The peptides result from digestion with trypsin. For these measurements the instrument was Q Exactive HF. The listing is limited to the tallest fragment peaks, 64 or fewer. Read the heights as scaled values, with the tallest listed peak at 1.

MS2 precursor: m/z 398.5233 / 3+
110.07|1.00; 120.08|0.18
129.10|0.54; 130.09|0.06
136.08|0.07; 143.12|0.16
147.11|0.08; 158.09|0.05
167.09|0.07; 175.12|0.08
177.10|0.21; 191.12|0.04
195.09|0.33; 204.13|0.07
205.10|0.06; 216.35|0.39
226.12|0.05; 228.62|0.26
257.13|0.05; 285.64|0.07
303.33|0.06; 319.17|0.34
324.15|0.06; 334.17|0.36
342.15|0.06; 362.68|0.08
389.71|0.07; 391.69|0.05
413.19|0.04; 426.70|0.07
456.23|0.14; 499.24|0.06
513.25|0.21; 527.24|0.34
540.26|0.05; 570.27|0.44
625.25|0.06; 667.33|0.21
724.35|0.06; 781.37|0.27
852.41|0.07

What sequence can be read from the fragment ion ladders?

The precursor ion (m/z 398.5233, charge 3+) has a neutral mass of 1192.548 Da.

y ions in order from the C-terminus, measured from water plus a proton (19.018):
y1 175.12: +156.10 = R
y3 319.17: +144.05 = a gap, perhaps G + S
y4 456.23: +137.06 = H
y5 513.25: +57.02 = G
y6 570.27: +57.02 = G
y7 667.33: +97.06 = P
y8 724.35: +57.02 = G
y9 781.37: +57.02 = G
y10 852.41: +71.04 = A
Final y -> MH+: 341.15 = a gap that this step does not resolve

b series, N-terminal end first, starting from the mass of a proton (1.007):
b2 195.09: +194.08 = a gap, perhaps G + H
b3 342.15: +147.06 = F
b4 413.19: +71.04 = A
b? 527.24: +114.05 = tentatively N, or G + G

Together the steps give [gap 194.08]FAGGPGGH[gap 144.05]R, with each open stretch written as its mass.

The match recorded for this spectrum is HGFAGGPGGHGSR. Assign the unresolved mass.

The gap of 194.08 is HG, calculated 194.080.
The gap of 144.05 is GS, calculated 144.053.
Whole peptide: calculated 1192.549 Da, measured 1192.548.

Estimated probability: 99%
Annotated peaks:
110.07 immonium H
570.27 y6
334.17 y7^2
319.17 y3
527.24 b6
195.09 b2
781.37 y9
228.62 y4^2
667.33 y7
177.10 int(GF-CO)
513.25 y5
120.08 immonium F
456.23 y4
362.68 y8^2
175.12 y1
852.41 y10
167.09 a2
285.64 y6^2
426.70 y10^2
205.10 int(GF)
324.15 b3-H2O
724.35 y8
499.24 a6
342.15 b3
158.09 y1-NH3
257.13 y5^2
413.19 b4